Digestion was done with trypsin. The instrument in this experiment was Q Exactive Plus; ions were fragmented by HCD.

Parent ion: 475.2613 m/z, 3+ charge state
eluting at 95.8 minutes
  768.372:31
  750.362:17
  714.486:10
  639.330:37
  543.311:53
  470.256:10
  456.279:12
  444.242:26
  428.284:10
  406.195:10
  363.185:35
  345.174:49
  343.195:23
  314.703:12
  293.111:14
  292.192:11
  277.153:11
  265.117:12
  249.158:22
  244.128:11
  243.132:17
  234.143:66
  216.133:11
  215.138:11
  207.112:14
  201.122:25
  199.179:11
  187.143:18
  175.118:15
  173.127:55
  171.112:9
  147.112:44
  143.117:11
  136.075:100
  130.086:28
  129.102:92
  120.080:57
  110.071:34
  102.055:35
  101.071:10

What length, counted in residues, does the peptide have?
12 residues in total.

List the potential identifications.
TVKDVIEYIESK, firm, 99%

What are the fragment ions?
y1 = 147.112 | y2 = 234.143 | y3 = 363.185 | y5 = 639.330 | y6 = 768.372 | b2 = 201.122 | b4 = 444.242 | b5 = 543.311 | y1-H2O = 129.102 | y1-NH3 = 130.086 | y2-H2O = 216.133 | y3-H2O = 345.174 | y6-H2O = 750.362 | a2 = 173.127 | IE-CO internal = 215.138 | IE internal = 243.132 | KD internal = 244.128 | YI-CO internal = 249.158 | EY-CO internal = 265.117 | YI internal = 277.153 | EY internal = 293.111 | VKD internal = 343.195 | IEY internal = 406.195 | KDVI internal = 456.279 | immonium E = 102.055 | immonium Y = 136.075

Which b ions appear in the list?
b2, b4 and b5.

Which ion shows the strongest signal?
Identity of m/z 136.075: immonium Y - the immonium ion of tyrosine.

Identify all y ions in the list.
y1, y2, y3, y5 and y6.

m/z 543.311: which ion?
The identity of the m/z 543.311 peak is b5: the first 5 residues (TVKDV), charge 1+.